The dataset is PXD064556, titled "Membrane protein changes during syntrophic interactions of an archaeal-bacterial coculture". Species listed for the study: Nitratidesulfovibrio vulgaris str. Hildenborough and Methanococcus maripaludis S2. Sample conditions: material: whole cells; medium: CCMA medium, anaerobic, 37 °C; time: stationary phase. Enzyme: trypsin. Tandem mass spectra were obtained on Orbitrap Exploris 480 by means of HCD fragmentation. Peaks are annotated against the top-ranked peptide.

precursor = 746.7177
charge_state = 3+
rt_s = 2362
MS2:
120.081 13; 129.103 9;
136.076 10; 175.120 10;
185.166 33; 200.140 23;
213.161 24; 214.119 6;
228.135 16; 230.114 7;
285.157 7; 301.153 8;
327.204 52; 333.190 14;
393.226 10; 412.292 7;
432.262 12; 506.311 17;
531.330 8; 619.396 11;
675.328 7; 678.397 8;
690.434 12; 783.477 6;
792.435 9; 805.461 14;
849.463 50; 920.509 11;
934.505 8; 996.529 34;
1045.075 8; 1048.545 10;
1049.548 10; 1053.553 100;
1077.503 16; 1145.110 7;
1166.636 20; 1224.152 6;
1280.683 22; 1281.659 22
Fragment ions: imm F at 120.081 | imm Y at 136.076 | y1 at 175.120 | y3 at 393.226 | y4 at 506.311 | y5 at 619.396 | b6 at 675.328 | y6 at 690.434 | y7 at 805.461 | y8 at 934.505 | y9 at 1048.545 | y9 M+1 at 1049.548 | b10 at 1077.503
Best match: YGFAHVTVSDINEDALLFAR (99%)
Calculated mass: 2237.1117 Da; Matched intensity: 22%; Backbone bonds with an ion: 10 of 19; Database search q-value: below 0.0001; Organism: Nitratidesulfovibrio vulgaris
Looks chimeric with: LVNLGFGNFVVASR/2 at m/z 746.92, with b2 at 213.161 | b3 at 327.204 | y3 at 333.190 | y4 at 432.262 | y5 at 531.330 | y6 at 678.397 | y7 at 792.435 | y8 at 849.463 | y9 at 996.529 | y10 at 1053.553 | y11 at 1166.636 | y12 at 1280.683